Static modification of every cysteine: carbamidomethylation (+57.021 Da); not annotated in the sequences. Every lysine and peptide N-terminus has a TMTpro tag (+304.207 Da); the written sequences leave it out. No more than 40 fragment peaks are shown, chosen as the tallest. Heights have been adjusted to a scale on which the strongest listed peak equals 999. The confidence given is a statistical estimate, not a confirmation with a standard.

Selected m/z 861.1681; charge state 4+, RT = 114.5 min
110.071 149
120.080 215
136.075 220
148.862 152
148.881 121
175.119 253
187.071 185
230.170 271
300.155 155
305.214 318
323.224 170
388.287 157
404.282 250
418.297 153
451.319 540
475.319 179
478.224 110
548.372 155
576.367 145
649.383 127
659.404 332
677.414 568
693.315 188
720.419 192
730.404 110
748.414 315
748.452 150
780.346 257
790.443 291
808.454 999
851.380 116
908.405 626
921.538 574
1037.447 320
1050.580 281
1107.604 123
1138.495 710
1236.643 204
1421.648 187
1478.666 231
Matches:
1. GITTMIEGELGEVEAEGPSVTEGASSQSSER, secure
Calculated mass: 3440.6425 Da
Error: +0.2 ppm
Bond coverage: 18 of 30
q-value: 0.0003
Assigned peaks: b5 at 808.45; y11 at 1138.50; y9 at 908.41; b6 at 921.54; b4 at 677.41; b4-H2O at 659.40; y10 at 1037.45; tag ion at 305.21; b5-H2O at 790.44; b7 at 1050.58; y7 at 780.35; y1 at 175.12; y15 at 1478.67; b9 at 1236.64; y6 at 693.32; y14 at 1421.65; internal EG at 187.07; b2 at 475.32; internal IEG at 300.16; a3 at 548.37; b3 at 576.37; b8 at 1107.60; y8 at 851.38; y4 at 478.22

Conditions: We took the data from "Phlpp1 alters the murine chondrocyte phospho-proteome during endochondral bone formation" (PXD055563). The biological material was derived from Mus musculus. Sample details: material: chondrocytes; extract: total protein (unenriched); fraction: 02. For digestion, trypsin was used. Tandem mass spectra were obtained on Orbitrap Fusion Lumos.